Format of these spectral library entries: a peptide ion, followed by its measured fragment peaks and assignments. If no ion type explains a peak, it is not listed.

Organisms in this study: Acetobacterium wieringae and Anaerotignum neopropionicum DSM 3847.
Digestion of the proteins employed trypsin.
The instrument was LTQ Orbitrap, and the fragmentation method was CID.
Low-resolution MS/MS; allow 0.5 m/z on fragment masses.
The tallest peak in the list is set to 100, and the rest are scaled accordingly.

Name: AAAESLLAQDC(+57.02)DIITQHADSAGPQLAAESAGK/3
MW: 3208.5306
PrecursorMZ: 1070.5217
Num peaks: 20
728.42 6 y8-H2O
755.66 5 y16++
870.08 19 y18++
926.40 6 y19++
982.92 8 y20++
1028.51 13 y11
1120.70 10 y22++
1178.21 15 y23++
1233.96 11 y24-NH3++
1242.12 23 y24++
1277.74 100 y25++
1289.20 4 b25++
1301.57 6 y14
1315.66 4 b26-H2O++
1334.41 49 y26++
1390.81 7 y27++
1424.65 4 b28++
1434.36 6 y28++
1494.65 11 b30-H2O++
1700.87 6 b16
Assignment confidence: 0.99

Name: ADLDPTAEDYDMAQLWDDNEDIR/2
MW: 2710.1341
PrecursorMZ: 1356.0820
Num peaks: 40
514.33 3 y4-H2O
646.33 11 y5
684.31 5 b7
761.50 16 y6
813.38 7 b8
876.43 47 y7
877.30 3 y7 13C
928.33 5 b9
1062.53 64 y8
1073.21 2 b10-H2O
1091.40 10 b10
1149.04 100 y19++
1175.54 55 y9
1176.60 7 y9 13C
1188.39 4 b11-H2O
1206.44 19 b11
1263.21 9 y21++
1286.68 9 y10-NH3
1303.68 25 y10
1304.69 3 y10 13C
1319.40 3 b12-H2O
1337.48 18 b12
1338.50 12 b12 13C
1374.51 3 y11
1408.31 15 b13
1505.59 23 y12
1518.43 5 b14-H2O
1536.43 30 b14
1620.77 21 y13
1621.82 3 y13 13C
1631.49 10 b15-H2O
1632.44 6 b15-H2O 13C
1649.49 40 b15
1650.54 7 b15 13C
1783.67 18 y14
1817.62 8 b16-H2O
1835.67 30 b16
1836.82 3 b16 13C
1898.66 21 y15
1950.59 12 b17
Assignment confidence: 0.99

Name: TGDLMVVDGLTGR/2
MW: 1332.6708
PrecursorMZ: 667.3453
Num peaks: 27
232.21 7 y2
274.15 9 b3
333.23 27 y3
387.16 5 b4
446.33 9 y4
485.35 5 y5-H2O
486.28 5 y5-NH3
500.18 21 b5-H2O
503.52 52 y5
518.15 31 b5
599.39 20 b6-H2O
617.13 49 y12++ or b6
618.38 71 y6
658.19 27 precursor-H2O++
698.31 11 b7-H2O
716.25 34 b7
717.50 100 y7
798.34 6 y8-H2O
813.40 5 b8-H2O
816.55 99 y8
831.28 26 b8
888.42 5 b9
947.74 48 y9
1001.33 20 b10
1060.60 5 y10
1084.43 8 b11-H2O
1102.39 16 b11
Assignment confidence: 0.99